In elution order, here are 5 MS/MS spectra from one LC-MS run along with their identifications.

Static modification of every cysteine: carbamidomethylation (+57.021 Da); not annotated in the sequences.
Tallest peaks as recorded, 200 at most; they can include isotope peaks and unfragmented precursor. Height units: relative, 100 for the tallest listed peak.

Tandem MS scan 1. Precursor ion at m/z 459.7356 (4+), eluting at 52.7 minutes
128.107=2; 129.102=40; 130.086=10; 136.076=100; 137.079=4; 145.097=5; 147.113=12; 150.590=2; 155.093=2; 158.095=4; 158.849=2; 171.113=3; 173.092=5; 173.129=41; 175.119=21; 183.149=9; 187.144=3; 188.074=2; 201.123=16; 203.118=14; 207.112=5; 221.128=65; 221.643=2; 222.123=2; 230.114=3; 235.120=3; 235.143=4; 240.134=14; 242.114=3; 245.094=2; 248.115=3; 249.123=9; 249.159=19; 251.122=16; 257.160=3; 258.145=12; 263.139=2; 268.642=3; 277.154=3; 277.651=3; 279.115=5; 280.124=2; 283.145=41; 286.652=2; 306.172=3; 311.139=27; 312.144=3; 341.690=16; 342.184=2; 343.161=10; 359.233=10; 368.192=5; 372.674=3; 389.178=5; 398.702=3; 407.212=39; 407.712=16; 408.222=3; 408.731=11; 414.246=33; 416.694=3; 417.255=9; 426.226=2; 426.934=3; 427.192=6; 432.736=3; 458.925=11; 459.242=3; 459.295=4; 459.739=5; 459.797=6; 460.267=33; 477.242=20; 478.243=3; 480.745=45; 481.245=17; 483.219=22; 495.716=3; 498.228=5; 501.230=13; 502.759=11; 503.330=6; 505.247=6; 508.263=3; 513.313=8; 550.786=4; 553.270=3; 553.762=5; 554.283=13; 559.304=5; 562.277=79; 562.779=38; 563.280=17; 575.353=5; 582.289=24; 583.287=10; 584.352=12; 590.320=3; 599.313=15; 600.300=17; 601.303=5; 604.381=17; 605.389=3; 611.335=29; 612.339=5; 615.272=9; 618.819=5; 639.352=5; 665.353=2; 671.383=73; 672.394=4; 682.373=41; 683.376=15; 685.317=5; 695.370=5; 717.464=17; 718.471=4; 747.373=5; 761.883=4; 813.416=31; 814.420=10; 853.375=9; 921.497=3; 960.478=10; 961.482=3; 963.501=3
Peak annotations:
mz,ion
129.10,y1-H2O
130.09,y1-NH3
136.08,Y immonium
137.08,Y immonium+i
147.11,y1
240.13,b2-H2O
242.11,b4-H2O^2
249.16,internal IY-CO
251.12,b4^2
257.16,internal KQ
258.15,b2
277.15,internal IY
279.12,internal FM
283.15,internal YF-CO
306.17,y5^2
311.14,internal YF
312.14,internal YF+i
341.69,y6^2
343.16,internal QDV
368.19,b3-H2O
398.70,y7-NH3^2
407.21,y7^2
407.71,y7^2+i
417.26,y3
480.75,y8^2
481.25,y8^2+i
483.22,b4-H2O
501.23,b4
553.76,y9-NH3^2
562.28,y9^2
562.78,y9^2+i
563.28,y9^2+2i
582.29,b5-H2O
583.29,b5-H2O+i
600.30,b5
601.30,b5+i
611.34,y5
612.34,y5+i
618.82,y10^2
665.35,y6-NH3
682.37,y6
683.38,y6+i
695.37,b6-H2O
813.42,y7
814.42,y7+i
960.48,y8
961.48,y8+i
Best match: EKQDVIYFMAGHNRK
Assignment confidence: secure
Lower-ranked matches: none in contention
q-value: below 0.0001

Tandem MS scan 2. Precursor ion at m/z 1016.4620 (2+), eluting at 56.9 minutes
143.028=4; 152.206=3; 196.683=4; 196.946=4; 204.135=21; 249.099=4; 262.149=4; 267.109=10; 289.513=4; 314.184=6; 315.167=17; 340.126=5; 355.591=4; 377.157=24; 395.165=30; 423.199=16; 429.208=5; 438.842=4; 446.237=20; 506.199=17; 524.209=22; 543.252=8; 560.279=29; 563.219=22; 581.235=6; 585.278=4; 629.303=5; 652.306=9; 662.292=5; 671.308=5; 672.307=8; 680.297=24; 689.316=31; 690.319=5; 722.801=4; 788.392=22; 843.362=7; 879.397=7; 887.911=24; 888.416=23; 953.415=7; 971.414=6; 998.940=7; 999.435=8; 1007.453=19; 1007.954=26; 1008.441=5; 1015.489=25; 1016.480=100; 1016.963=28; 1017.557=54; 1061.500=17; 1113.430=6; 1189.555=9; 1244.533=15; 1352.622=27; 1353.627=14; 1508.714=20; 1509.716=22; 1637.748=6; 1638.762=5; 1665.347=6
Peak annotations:
mz,ion
204.14,y2
249.10,internal HE-H2O
267.11,internal HE
314.18,y3-H2O
315.17,y3-NH3
377.16,b3-H2O
395.17,b3
423.20,internal HEGV
429.21,y4-NH3
446.24,y4
506.20,b4-H2O
524.21,b4
543.25,y5-NH3
560.28,y5
563.22,b5-H2O
581.24,b5
652.31,a6
662.29,b6-H2O
671.31,y6-H2O
672.31,b11^2
680.30,b6
689.32,y6
690.32,y6+i
788.39,y7
843.36,b7
879.40,y15-NH3^2
887.91,y15^2
888.42,y15^2+i
953.42,b8-H2O
971.41,b8
1007.45,p-H2O^2
1007.95,p-NH3^2
1061.50,y9
1113.43,b9-H2O
1189.56,y10
1244.53,b10
1352.62,y11
1353.63,y11+i
1508.71,y13
1509.72,y13+i
1637.75,y14
1638.76,y14+i
Best match: EQHEGVYQCIVENNQGK
Assignment confidence: secure
Lower-ranked matches: none in contention
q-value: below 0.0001

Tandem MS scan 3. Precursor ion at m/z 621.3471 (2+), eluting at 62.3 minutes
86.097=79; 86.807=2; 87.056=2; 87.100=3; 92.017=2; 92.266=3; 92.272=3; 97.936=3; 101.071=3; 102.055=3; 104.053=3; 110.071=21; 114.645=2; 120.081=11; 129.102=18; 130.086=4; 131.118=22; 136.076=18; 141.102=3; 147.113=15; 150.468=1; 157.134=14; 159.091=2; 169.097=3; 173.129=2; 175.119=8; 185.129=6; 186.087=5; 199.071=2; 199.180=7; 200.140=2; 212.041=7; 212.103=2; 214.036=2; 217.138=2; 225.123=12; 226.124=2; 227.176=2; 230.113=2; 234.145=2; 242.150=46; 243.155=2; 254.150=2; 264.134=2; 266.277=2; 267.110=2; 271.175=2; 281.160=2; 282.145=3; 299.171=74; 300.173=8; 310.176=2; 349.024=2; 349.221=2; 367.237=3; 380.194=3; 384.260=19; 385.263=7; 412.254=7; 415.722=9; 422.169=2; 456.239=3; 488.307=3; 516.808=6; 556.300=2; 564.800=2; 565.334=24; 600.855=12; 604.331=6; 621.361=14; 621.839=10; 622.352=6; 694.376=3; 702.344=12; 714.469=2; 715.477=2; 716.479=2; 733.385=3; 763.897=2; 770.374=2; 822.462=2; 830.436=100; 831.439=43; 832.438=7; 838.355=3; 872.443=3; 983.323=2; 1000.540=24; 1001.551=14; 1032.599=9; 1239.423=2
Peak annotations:
mz,ion
86.10,L/I immonium
87.10,L/I immonium+i
101.07,Q immonium
104.05,M immonium
129.10,y1-H2O
130.09,y1-NH3
141.10,internal PA-CO
147.11,y1
169.10,internal PA
186.09,internal QG
225.12,b2-NH3
226.12,b2-NH3+i
242.15,b2
243.16,b2+i
271.18,a3
281.16,b3-H2O
282.15,b3-NH3
299.17,b3
300.17,b3+i
384.26,a4
385.26,a4+i
412.25,b4
415.72,y7^2
456.24,internal PAMR
564.80,y10^2
733.39,y6
830.44,y7
831.44,y7+i
832.44,y7+2i
1000.54,y9
1001.55,y9+i
Best match: LQGLPAMRPMK
Assignment confidence: secure
Lower-ranked matches: none in contention
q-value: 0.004

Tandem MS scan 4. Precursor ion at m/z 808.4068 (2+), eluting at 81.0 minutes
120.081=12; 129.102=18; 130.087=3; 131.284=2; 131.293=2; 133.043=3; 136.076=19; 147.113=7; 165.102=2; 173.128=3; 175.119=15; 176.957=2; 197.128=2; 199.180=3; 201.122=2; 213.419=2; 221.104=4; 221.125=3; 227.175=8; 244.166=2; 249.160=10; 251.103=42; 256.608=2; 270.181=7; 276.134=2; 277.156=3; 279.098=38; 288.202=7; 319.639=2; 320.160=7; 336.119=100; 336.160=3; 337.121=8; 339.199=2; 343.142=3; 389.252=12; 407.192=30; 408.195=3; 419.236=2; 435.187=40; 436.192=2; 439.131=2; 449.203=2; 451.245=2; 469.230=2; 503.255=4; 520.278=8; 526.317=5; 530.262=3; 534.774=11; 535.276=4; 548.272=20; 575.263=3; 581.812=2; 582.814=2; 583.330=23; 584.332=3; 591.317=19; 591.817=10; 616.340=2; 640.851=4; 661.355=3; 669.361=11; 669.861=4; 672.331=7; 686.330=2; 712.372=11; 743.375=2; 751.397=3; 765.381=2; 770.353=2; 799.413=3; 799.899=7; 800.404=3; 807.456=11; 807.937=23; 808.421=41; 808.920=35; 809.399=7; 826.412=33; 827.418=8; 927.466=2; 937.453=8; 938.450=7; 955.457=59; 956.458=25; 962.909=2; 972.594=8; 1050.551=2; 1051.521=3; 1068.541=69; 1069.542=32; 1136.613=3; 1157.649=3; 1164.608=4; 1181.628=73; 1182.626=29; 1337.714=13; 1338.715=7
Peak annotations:
mz,ion
136.08,Y immonium
175.12,y1
199.18,internal LL-CO
227.18,internal LL
251.10,a2
270.18,internal GVL
279.10,b2
288.20,y2
320.16,internal YGV
336.12,b3
337.12,b3+i
389.25,y3
407.19,a4
408.20,a4+i
435.19,b4
436.19,b4+i
469.23,y8-H2O^2
520.28,a5
530.26,b5-H2O
534.77,y9^2
535.28,y9^2+i
548.27,b5
583.33,y5
584.33,y5+i
591.32,y10^2
591.82,y10^2+i
640.85,y11^2
661.36,b6
669.36,y12^2
669.86,y12^2+i
712.37,y6
799.90,p-NH3^2
800.40,p-NH3^2+i
826.41,y7
827.42,y7+i
937.45,y8-H2O
938.45,y8-H2O+i
955.46,y8
956.46,y8+i
1051.52,y9-NH3
1068.54,y9
1069.54,y9+i
1164.61,y10-NH3
1181.63,y10
1182.63,y10+i
1337.71,y12
1338.72,y12+i
Best match: DYGVLLENEGHTLR
Assignment confidence: secure
Lower-ranked matches: none in contention
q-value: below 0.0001

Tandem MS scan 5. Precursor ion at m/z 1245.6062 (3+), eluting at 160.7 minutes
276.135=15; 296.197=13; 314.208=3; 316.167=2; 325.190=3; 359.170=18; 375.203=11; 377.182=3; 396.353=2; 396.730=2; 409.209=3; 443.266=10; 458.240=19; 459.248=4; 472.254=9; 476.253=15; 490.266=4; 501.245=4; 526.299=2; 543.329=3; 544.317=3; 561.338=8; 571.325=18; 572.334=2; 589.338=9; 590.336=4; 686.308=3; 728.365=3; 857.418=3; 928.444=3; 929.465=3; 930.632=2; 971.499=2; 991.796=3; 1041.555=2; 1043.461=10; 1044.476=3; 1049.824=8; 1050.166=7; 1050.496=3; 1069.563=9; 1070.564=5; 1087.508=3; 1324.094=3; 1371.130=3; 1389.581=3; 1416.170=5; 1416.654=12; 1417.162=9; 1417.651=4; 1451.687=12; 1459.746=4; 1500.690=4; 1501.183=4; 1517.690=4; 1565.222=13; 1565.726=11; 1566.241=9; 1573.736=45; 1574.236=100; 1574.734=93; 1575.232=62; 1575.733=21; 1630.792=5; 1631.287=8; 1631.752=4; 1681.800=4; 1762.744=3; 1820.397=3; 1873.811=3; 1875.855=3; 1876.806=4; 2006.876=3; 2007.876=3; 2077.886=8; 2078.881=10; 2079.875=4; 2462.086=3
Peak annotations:
mz,ion
276.14,internal FAG
316.17,internal PFA
359.17,internal FQT-H2O
375.20,b3
377.18,internal FQT
409.21,y3
458.24,b4-H2O
459.25,b4-H2O+i
476.25,b4
490.27,internal FQTL
501.25,internal PFAGQ
561.34,a5
571.33,b5-H2O
589.34,b5
590.34,b5+i
686.31,y5
928.44,y7
1043.46,y8
1416.17,y24^2
1451.69,y25^2
1565.22,y27-NH3^2
1565.73,y27-NH3^2+i
1573.74,y27^2
1574.24,y27^2+i
1574.73,y27^2+2i
1575.23,y27^2+3i
1762.74,y14
1875.86,y15
2006.88,y16
2007.88,y16+i
2077.89,y17
2078.88,y17+i
2079.88,y17+2i
Best match: VFQTLPFAGQNLELVAMLMDKTEDDELNYFDK
Assignment confidence: probable
Lower-ranked matches: none in contention
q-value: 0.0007

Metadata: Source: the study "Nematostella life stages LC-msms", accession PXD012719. The sample was taken from Nematostella vectensis. The proteins had been digested by trypsin. Instrument = Q Exactive; fragmentation = HCD.